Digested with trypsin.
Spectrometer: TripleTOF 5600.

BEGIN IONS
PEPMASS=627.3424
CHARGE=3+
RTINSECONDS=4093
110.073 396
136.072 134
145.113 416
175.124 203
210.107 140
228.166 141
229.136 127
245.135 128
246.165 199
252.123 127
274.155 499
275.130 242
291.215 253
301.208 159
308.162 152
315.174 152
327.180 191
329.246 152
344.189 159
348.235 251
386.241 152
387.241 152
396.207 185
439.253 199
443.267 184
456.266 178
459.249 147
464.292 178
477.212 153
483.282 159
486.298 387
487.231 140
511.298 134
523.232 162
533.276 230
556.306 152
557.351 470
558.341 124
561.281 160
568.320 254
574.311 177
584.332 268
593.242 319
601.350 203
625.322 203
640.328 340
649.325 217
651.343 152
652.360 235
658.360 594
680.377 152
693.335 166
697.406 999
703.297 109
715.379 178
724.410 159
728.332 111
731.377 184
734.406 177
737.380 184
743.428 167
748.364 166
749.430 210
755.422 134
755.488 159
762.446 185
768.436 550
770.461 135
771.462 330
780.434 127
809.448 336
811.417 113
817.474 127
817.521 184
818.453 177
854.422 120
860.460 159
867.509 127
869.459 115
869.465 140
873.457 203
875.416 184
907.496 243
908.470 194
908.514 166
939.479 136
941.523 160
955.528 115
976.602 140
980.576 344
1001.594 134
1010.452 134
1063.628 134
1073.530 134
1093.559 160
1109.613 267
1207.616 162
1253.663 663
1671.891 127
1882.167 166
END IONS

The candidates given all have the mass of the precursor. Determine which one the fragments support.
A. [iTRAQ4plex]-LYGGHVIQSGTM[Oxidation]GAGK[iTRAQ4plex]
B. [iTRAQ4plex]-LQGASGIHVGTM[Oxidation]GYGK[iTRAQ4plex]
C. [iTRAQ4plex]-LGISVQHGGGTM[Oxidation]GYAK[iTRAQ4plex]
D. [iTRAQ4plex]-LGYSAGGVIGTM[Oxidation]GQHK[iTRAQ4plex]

Answer: B

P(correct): 99%
Assignments: y1 at 291.215; y2 at 348.235; y3 at 511.298; y4 at 568.320; y11^2 at 640.328; b3 at 443.267; b5 at 601.350; b6 at 658.360; b7 at 771.462; b8 at 908.514; b11-H2O^2 at 574.311; H immonium at 110.073